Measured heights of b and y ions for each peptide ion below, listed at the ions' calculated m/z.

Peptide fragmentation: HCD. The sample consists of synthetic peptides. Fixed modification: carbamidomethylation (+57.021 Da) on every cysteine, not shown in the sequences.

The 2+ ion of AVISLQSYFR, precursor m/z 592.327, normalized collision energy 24
171.113 = 379 b2
175.119 = 46 y1
284.197 = 194 b3
322.187 = 65 y2
350.674 = 11 y5(2+)
371.229 = 135 b4
407.216 = 64 y6(2+)
450.732 = 21 y7(2+)
484.313 = 46 b5
485.251 = 79 y3
507.274 = 576 y8(2+)
556.809 = 20 y9(2+)
572.283 = 289 y4
612.372 = 35 b6
699.404 = 17 b7
700.341 = 523 y5
813.425 = 293 y6
900.457 = 1000 y7
1009.535 = 5 b9
1013.541 = 519 y8
1112.610 = 2 y9

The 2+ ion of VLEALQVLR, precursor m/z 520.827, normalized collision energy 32
175.119 = 66 y1
213.160 = 315 b2
258.169 = 4 y4(2+)
288.203 = 51 y2
314.711 = 11 y5(2+)
342.202 = 67 b3
350.229 = 3 y6(2+)
387.271 = 82 y3
413.239 = 35 b4
471.293 = 10 y8(2+)
515.330 = 179 y4
526.324 = 8 b5
628.414 = 198 y5
654.382 = 8 b6
699.451 = 428 y6
753.451 = 2 b7
828.494 = 1000 y7
941.578 = 127 y8

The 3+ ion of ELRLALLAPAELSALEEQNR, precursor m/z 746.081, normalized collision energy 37
175.119 = 102 y1
243.134 = 38 b2
289.162 = 71 y2
348.724 = 12 b6(2+)
394.698 = 8 y6(2+)
399.235 = 21 b3
405.266 = 25 b7(2+)
417.220 = 146 y3
440.784 = 65 b8(2+)
489.311 = 42 b9(2+)
512.319 = 14 b4
524.829 = 19 b10(2+)
546.263 = 263 y4
583.356 = 60 b5
589.351 = 13 b11(2+)
675.306 = 373 y5
696.440 = 240 b6
788.390 = 375 y6
809.524 = 373 b7
859.427 = 313 y7
880.561 = 1000 b8
946.459 = 562 y8
1048.651 = 104 b10
1059.543 = 154 y9
1177.694 = 258 b11
1188.585 = 82 y10
1259.623 = 59 y11
1290.778 = 18 b12
1356.675 = 72 y12

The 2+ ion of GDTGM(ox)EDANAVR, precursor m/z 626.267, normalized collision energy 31
175.119 = 327 y1
274.103 = 103 b3
274.187 = 173 y2
345.224 = 158 y3
459.267 = 212 y4
461.208 = 79 y8(2+)
489.719 = 96 y9(2+)
530.305 = 362 y5
540.243 = 260 y10(2+)
645.331 = 622 y6
774.374 = 1000 y7
921.409 = 144 y8
978.431 = 298 y9

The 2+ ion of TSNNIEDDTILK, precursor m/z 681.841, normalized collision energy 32
147.113 = 220 y1
189.087 = 218 b2
260.197 = 323 y2
303.130 = 64 b3
373.281 = 88 y3
417.173 = 263 b4
473.758 = 12 y8(2+)
474.329 = 169 y4
530.257 = 128 b5
530.780 = 8 y9(2+)
587.801 = 9 y10(2+)
589.356 = 146 y5
704.383 = 306 y6
774.326 = 3 b7
833.425 = 1000 y7
889.353 = 5 b8
946.509 = 306 y8
990.401 = 6 b9
1060.552 = 188 y9
1174.595 = 120 y10
1261.627 = 19 y11

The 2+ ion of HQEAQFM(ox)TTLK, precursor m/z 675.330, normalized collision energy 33
147.113 = 1000 y1
260.197 = 302 y2
266.125 = 905 b2
361.245 = 159 y3
371.169 = 119 b6(2+)
395.167 = 220 b3
462.292 = 144 y4
466.204 = 138 b4
478.250 = 79 y8(2+)
594.263 = 269 b5
741.331 = 175 b6
756.396 = 140 y6
955.492 = 269 y8
1084.534 = 393 y9
1212.593 = 231 y10

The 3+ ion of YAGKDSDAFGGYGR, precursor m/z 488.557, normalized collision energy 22
175.119 = 20 y1
198.106 = 21 y3(2+)
226.616 = 20 y4(2+)
232.140 = 38 y2
235.108 = 104 b2
255.127 = 90 y5(2+)
328.661 = 237 y6(2+)
369.159 = 33 b7(2+)
395.204 = 74 y3
404.677 = 110 b8(2+)
452.225 = 219 y4
478.211 = 76 b9(2+)
506.722 = 25 b10(2+)
509.247 = 1000 y5
535.233 = 17 b11(2+)
615.281 = 306 y12(2+)
622.283 = 9 b6
650.799 = 228 y13(2+)
656.315 = 168 y6
727.352 = 23 y7
737.310 = 68 b7
808.347 = 541 b8
955.416 = 45 b9
1044.438 = 15 y10

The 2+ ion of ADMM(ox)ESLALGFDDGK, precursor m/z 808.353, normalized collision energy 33
147.113 = 83 y1
187.071 = 55 b2
204.134 = 329 y2
318.112 = 277 b3
319.161 = 288 y3
434.188 = 348 y4
465.147 = 191 b4
581.257 = 248 y5
594.190 = 66 b5
638.278 = 1000 y6
649.800 = 19 y12(2+)
681.222 = 62 b6
715.321 = 13 y13(2+)
751.362 = 622 y7
794.306 = 51 b7
822.399 = 737 y8
865.343 = 44 b8
935.483 = 343 y9
1022.515 = 473 y10
1151.558 = 315 y11
1298.593 = 69 y12

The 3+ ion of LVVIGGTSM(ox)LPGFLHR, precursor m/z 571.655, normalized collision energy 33
175.119 = 246 y1
213.160 = 561 b2
312.228 = 172 b3
363.706 = 93 y6(2+)
425.262 = 70 y3
629.352 = 53 y5
644.827 = 240 y12(2+)
701.369 = 170 y13(2+)
726.405 = 1000 y6
750.903 = 141 y14(2+)
800.437 = 70 y15(2+)
839.489 = 113 y7
986.524 = 110 y8

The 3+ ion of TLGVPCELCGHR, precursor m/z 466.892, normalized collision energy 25
175.119 = 44 y1
215.139 = 123 b2
272.160 = 65 b3
369.199 = 16 y3
514.724 = 1000 y8(2+)
529.230 = 38 y4
564.258 = 15 y9(2+)
592.769 = 133 y10(2+)
642.314 = 42 y5
771.357 = 54 y6
931.387 = 43 y7
1028.440 = 85 y8

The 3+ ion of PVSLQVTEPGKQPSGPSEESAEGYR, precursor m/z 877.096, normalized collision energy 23
175.119 = 81 y1
197.128 = 215 b2
284.160 = 149 b3
395.204 = 54 y3
397.245 = 102 b4
525.303 = 268 b5
562.746 = 74 y10(2+)
595.283 = 46 y5
624.372 = 268 b6
632.848 = 151 b12(2+)
682.315 = 56 y6
683.299 = 420 y13(2+)
724.891 = 31 b14(2+)
725.419 = 117 b7
747.329 = 120 y14(2+)
811.358 = 62 y7
811.376 = 62 y15(2+)
839.887 = 38 y16(2+)
854.462 = 297 b8
888.413 = 1000 y17(2+)
952.935 = 141 y18(2+)
1003.458 = 483 y19(2+)
1052.993 = 308 y20(2+)
1117.022 = 175 y21(2+)
1124.485 = 64 y10
1136.631 = 62 b11
1173.564 = 94 y22(2+)
1217.080 = 386 y23(2+)
1264.690 = 101 b12
1365.592 = 252 y13